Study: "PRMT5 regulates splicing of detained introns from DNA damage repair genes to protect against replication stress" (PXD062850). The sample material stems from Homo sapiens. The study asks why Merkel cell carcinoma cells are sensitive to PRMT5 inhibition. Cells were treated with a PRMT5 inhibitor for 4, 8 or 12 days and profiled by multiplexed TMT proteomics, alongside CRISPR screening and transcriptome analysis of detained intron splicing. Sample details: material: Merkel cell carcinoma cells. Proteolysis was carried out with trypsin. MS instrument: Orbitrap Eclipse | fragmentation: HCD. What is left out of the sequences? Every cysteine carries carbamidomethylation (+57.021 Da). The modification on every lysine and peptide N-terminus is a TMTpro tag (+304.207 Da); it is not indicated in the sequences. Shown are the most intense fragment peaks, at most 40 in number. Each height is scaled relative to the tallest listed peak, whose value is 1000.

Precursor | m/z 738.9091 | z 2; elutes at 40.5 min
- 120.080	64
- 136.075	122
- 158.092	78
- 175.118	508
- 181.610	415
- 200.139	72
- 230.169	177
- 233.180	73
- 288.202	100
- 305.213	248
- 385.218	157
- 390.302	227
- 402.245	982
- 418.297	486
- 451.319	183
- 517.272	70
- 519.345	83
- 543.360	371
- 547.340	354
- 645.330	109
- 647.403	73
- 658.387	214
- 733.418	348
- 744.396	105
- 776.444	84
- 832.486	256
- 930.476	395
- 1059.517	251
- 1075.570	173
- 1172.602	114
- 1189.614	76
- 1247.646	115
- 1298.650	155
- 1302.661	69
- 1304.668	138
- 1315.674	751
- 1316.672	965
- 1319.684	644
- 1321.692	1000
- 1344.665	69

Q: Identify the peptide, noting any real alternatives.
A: LEWVQDNIR
How sure: very high, 99%

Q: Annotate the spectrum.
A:
mz,ion
158.092,y1-NH3
175.118,y1
288.202,y2
305.213,cleaved tag
385.218,y3-NH3
390.302,a1
402.245,y3
418.297,b1
517.272,y4
519.345,a2
547.340,b2
645.330,y5
733.418,b3
744.396,y6
832.486,b4
930.476,y7
1059.517,y8
1075.570,b6
1189.614,b7

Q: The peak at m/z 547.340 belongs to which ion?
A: That peak, m/z 547.340, is b2: the first 2 residues (LE), charge 1+.